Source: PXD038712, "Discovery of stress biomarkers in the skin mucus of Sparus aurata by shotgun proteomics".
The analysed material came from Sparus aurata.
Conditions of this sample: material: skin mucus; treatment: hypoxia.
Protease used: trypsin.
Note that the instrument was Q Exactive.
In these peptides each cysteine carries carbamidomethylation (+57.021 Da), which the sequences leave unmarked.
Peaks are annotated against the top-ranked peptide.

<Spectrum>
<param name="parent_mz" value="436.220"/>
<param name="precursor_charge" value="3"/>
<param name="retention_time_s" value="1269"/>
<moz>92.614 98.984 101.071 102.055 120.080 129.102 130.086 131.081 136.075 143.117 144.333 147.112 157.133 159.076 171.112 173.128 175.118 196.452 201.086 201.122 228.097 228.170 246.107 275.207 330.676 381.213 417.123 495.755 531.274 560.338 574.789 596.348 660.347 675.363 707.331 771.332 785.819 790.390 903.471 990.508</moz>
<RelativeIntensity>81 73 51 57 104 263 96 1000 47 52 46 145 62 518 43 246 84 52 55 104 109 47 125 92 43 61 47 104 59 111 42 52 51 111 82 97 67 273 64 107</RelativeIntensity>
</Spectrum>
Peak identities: 147.112 y1; 275.207 y2; 560.338 y5; 675.363 y6; 790.390 y7; 903.471 y8; 990.508 y9; 495.755 y9++; 531.274 y10++; 574.789 y11++; 159.076 b2; 246.107 b3; 129.102 y1-H2O; 130.086 y1-NH3; 228.097 b3-H2O; 131.081 a2; 173.128 int(SL-CO); 201.122 int(SL); 228.170 int(VK); 417.123 int(DDGE); 102.055 Imm-E
Candidate: SASASLDDGEVKK
ID confidence: firm, 99%
PTMs: none; Theoretical neutral mass: 1305.6412 Da; Intensity explained: 76%; Bond coverage: 9 of 12; Source protein: VAMP associated protein B and C (VAPB, A0A671VWK3); Protein positions: 158-170